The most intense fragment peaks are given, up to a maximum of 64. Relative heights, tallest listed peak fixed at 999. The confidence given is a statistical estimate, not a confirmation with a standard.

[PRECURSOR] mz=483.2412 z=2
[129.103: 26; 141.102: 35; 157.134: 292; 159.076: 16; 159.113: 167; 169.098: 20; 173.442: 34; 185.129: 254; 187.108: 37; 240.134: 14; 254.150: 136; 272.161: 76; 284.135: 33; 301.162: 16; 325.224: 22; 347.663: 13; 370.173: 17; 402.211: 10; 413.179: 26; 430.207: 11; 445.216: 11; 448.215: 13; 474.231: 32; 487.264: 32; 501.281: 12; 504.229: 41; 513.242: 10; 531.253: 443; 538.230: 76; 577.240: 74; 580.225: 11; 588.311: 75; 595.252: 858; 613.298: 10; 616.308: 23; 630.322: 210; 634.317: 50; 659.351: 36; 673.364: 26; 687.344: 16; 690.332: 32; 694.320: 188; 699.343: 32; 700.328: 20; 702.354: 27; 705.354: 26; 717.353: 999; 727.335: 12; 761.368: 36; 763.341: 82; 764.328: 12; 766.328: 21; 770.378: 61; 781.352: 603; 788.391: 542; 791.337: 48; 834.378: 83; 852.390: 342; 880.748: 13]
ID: IASVGSREM[Oxidation]
Certainty: 0.99
Modified residues: oxidation on M9
Formula: C38H68N12O15S
Monoisotopic mass: 964.4648 Da
Precursor error: +3.2 ppm
Bond coverage: 5 of 8
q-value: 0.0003
Protein's organism: Homo sapiens
Neutral mass: 964.468 Da
Residues whose order the peaks leave open: S6-M9
Assigned peaks:
[129.103: 26 unknown; 141.102: 35 unknown; 157.134: 292 a2+; 159.076: 16 internal AS; 159.113: 167 internal SV-CO; 169.098: 20 internal SV-H2O; 173.442: 34 unknown; 185.129: 254 b2+; 187.108: 37 internal SV; 240.134: 14 unknown; 254.150: 136 b3-H2O+; 272.161: 76 b3+; 284.135: 33 unknown; 301.162: 16 internal GSR; 325.224: 22 unknown; 347.663: 13 y6++; 370.173: 17 unknown; 402.211: 10 unknown; 413.179: 26 unknown; 430.207: 11 internal GSRE; 445.216: 11 unknown; 448.215: 13 unknown; 474.231: 32 precursor-H2O++; 487.264: 32 unknown; 501.281: 12 unknown; 504.229: 41 unknown; 513.242: 10 unknown; 531.253: 443 y5-CH4SO+; 538.230: 76 y4+; 577.240: 74 y5-H2O+; 580.225: 11 unknown; 588.311: 75 unknown; 595.252: 858 y5+; 613.298: 10 unknown; 616.308: 23 unknown; 630.322: 210 y6-CH4SO+; 634.317: 50 unknown; 659.351: 36 unknown; 673.364: 26 unknown; 687.344: 16 unknown; 690.332: 32 unknown; 694.320: 188 y6+; 699.343: 32 unknown; 700.328: 20 unknown; 702.354: 27 unknown; 705.354: 26 unknown; 717.353: 999 y7-CH4SO+; 727.335: 12 unknown; 761.368: 36 unknown; 763.341: 82 y7-H2O+; 764.328: 12 y7-NH3+; 766.328: 21 unknown; 770.378: 61 unknown; 781.352: 603 y7+; 788.391: 542 y8-CH4SO+; 791.337: 48 unknown; 834.378: 83 y8-H2O+; 852.390: 342 y8+; 880.748: 13 unknown]

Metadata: The biological source of the sample is Homo sapiens. Protease: none. Instrument | Orbitrap Fusion.